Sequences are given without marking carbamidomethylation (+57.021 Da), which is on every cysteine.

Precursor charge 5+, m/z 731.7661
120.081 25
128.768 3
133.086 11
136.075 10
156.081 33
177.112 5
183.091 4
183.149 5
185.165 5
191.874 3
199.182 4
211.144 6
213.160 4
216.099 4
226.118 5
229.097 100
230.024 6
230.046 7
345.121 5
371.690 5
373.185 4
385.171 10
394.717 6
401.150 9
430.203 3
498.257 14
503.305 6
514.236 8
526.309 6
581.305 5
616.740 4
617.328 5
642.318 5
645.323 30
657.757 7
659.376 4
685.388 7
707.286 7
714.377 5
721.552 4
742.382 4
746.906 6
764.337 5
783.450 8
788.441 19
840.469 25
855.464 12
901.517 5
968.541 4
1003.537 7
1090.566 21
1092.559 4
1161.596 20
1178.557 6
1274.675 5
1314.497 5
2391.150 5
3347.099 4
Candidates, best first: {"PSAELFPIIVSQDCGHEETAQAIASYGSAVTHIR": "very likely"}
Formula: C159H248N44O53S
Calculated monoisotopic mass: 3653.7784 Da
Intensity explained: 38%
Backbone bonds with an ion: 13 of 33
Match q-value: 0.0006
From protein: Alpha-1,3-mannosyl-glycoprotein 2-beta-N-acetylglucosaminyltransferase (MGAT1, P26572)
Position in protein: 130-163
Organism: Homo sapiens
Observed mass: 3653.794 Da
Ions assigned: 526.309 = y4 | 783.450 = y7 | 840.469 = y8 | 1003.537 = y9 | 1090.566 = y10 | 1161.596 = y11 | 581.305 = y11++ | 1274.675 = y12 | 385.171 = b4 | 498.257 = b5 | 645.323 = b6 | 742.382 = b7 | 855.464 = b8 | 968.541 = b9 | 617.328 = a6 | 216.099 = internal GSA | 120.081 = imm. F | 136.075 = imm. Y

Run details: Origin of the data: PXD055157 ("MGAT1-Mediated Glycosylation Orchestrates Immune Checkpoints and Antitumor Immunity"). Material from Homo sapiens was analysed. Recorded for this sample: strain: MDA-MB-468; material: cell lysate; extract: anti-Flag immunopurification, on-bead digest. The digesting enzyme was trypsin. MS2 spectra: HCD, acquired on Q Exactive Plus.